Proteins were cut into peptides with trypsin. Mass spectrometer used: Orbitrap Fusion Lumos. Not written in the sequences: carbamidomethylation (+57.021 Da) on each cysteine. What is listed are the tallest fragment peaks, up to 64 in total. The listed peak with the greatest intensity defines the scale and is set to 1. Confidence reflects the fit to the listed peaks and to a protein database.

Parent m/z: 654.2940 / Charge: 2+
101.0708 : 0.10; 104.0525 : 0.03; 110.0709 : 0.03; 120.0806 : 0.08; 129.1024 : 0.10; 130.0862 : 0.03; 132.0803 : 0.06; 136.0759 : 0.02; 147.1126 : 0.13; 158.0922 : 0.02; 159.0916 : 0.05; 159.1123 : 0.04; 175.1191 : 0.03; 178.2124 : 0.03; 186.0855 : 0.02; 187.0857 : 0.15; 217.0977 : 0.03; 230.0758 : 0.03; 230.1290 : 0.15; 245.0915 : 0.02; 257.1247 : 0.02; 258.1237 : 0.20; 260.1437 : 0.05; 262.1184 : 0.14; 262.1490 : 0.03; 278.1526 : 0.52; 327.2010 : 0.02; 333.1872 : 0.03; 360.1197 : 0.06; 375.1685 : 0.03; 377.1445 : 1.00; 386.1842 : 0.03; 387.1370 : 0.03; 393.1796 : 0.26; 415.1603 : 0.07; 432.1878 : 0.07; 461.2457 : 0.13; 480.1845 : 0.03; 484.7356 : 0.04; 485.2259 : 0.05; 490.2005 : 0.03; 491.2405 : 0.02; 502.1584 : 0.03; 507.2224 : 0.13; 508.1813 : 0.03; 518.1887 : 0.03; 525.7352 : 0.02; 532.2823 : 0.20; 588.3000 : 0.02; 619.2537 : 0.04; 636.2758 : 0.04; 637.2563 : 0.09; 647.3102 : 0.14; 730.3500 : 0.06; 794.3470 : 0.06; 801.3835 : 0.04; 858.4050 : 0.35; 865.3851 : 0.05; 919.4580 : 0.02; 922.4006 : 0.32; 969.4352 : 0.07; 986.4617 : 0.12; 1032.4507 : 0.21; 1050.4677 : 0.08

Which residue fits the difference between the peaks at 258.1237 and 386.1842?
Taking the difference yields 128.0605, in agreement with glutamine (Q), residue mass 128.0586.

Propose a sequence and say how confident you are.
AWQGAM(+15.99)DAGAASR (0.99)

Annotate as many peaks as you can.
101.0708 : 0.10 [Q immonium]; 104.0525 : 0.03 [M immonium]; 110.0709 : 0.03 [?]; 120.0806 : 0.08 [?]; 129.1024 : 0.10 [?]; 130.0862 : 0.03 [?]; 132.0803 : 0.06 [?]; 136.0759 : 0.02 [?]; 147.1126 : 0.13 [?]; 158.0922 : 0.02 [y1-NH3]; 159.0916 : 0.05 [W immonium]; 159.1123 : 0.04 [?]; 175.1191 : 0.03 [y1]; 178.2124 : 0.03 [?]; 186.0855 : 0.02 [?]; 187.0857 : 0.15 [?]; 217.0977 : 0.03 [?]; 230.0758 : 0.03 [?]; 230.1290 : 0.15 [a2]; 245.0915 : 0.02 [?]; 257.1247 : 0.02 [int(QGA)]; 258.1237 : 0.20 [b2]; 260.1437 : 0.05 [?]; 262.1184 : 0.14 [?]; 262.1490 : 0.03 [y2]; 278.1526 : 0.52 [?]; 327.2010 : 0.02 [?]; 333.1872 : 0.03 [y3]; 360.1197 : 0.06 [?]; 375.1685 : 0.03 [?]; 377.1445 : 1.00 [?]; 386.1842 : 0.03 [b3]; 387.1370 : 0.03 [?]; 393.1796 : 0.26 [?]; 415.1603 : 0.07 [?]; 432.1878 : 0.07 [?]; 461.2457 : 0.13 [y5]; 480.1845 : 0.03 [?]; 484.7356 : 0.04 [?]; 485.2259 : 0.05 [?]; 490.2005 : 0.03 [?]; 491.2405 : 0.02 [?]; 502.1584 : 0.03 [?]; 507.2224 : 0.13 [?]; 508.1813 : 0.03 [?]; 518.1887 : 0.03 [?]; 525.7352 : 0.02 [y11++]; 532.2823 : 0.20 [y6]; 588.3000 : 0.02 [?]; 619.2537 : 0.04 [?]; 636.2758 : 0.04 [?]; 637.2563 : 0.09 [?]; 647.3102 : 0.14 [y7]; 730.3500 : 0.06 [y8-CH4SO]; 794.3470 : 0.06 [y8]; 801.3835 : 0.04 [y9-CH4SO]; 858.4050 : 0.35 [y10-CH4SO]; 865.3851 : 0.05 [y9]; 919.4580 : 0.02 [?]; 922.4006 : 0.32 [y10]; 969.4352 : 0.07 [?]; 986.4617 : 0.12 [y11-CH4SO]; 1032.4507 : 0.21 [y11-H2O]; 1050.4677 : 0.08 [y11]

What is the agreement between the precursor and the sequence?
The computed m/z is 654.2935; the error is therefore +0.8 ppm.

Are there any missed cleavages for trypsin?
Zero missed sites.